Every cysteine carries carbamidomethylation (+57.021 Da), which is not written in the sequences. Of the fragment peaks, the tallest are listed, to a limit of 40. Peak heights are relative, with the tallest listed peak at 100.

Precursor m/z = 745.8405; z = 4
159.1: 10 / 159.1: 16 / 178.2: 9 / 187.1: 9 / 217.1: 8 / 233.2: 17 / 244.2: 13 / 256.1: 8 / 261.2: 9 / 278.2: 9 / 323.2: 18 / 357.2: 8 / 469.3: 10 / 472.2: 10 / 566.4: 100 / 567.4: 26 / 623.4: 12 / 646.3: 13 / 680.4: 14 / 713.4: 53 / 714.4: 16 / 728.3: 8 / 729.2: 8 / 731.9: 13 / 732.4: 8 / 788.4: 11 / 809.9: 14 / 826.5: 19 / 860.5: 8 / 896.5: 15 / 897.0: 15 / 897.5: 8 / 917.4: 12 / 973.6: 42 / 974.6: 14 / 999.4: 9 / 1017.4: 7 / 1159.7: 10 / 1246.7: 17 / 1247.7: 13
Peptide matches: unassigned

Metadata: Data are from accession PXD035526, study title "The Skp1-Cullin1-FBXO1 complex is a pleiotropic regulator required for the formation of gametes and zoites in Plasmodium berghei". Sample origin: Plasmodium berghei anka. Conditions of this sample: strain: ANKA; extract: anti-HA co-immunoprecipitation. Fragments were measured at unit resolution, so match them within 0.5 m/z.